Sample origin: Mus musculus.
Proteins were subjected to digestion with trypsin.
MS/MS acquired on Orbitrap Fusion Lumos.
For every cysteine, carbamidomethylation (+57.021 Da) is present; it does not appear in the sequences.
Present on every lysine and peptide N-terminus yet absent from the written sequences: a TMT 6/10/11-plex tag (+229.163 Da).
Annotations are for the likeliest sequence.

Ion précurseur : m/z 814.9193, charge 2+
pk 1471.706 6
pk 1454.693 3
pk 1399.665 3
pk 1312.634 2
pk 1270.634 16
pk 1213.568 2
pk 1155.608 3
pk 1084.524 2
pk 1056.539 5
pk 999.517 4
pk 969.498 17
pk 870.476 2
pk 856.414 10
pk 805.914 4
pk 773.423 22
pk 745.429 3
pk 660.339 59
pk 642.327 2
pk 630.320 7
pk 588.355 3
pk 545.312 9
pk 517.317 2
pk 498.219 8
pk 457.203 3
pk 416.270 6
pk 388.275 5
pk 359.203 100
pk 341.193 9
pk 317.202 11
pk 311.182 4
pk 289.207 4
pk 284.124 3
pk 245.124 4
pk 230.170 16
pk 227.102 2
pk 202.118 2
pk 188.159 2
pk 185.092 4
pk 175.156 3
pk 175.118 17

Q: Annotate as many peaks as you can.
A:
| m/z | ion |
|---|---|
| 175.118 | y1 |
| 359.203 | y3 |
| 630.320 | y6 |
| 856.414 | y8 |
| 969.498 | y9 |
| 1084.524 | y10 |
| 1213.568 | y11 |
| 1312.634 | y12 |
| 317.202 | b1 |
| 416.270 | b2 |
| 545.312 | b3 |
| 660.339 | b4 |
| 773.423 | b5 |
| 870.476 | b6 |
| 999.517 | b7 |
| 1056.539 | b8 |
| 1155.608 | b9 |
| 1270.634 | b10 |
| 245.124 | y2-NH3 |
| 341.193 | y3-H2O |
| 457.203 | y4-NH3 |
| 642.327 | b4-H2O |
| 289.207 | a1 |
| 388.275 | a2 |
| 517.317 | a3 |
| 745.429 | a5 |
| 805.914 | parent-H2O^2+ |
| 185.092 | internal PS |
| 227.102 | internal PE |
| 284.124 | internal PEG |
| 498.219 | internal PEGVD |
| 230.170 | tag ion |

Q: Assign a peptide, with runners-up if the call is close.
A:
1. SVEDLPEGVDPSR (99%)

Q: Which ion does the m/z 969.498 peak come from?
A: m/z: 969.498 | Ion: y9 | Description: the last 9 residues (LPEGVDPSR), charge 1+

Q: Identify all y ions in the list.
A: y1, y3, y6, y8, y9, y10, y11 and y12.

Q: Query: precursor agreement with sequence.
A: The theoretical value, m/z 814.9201, yields a relative error of -1.0 ppm.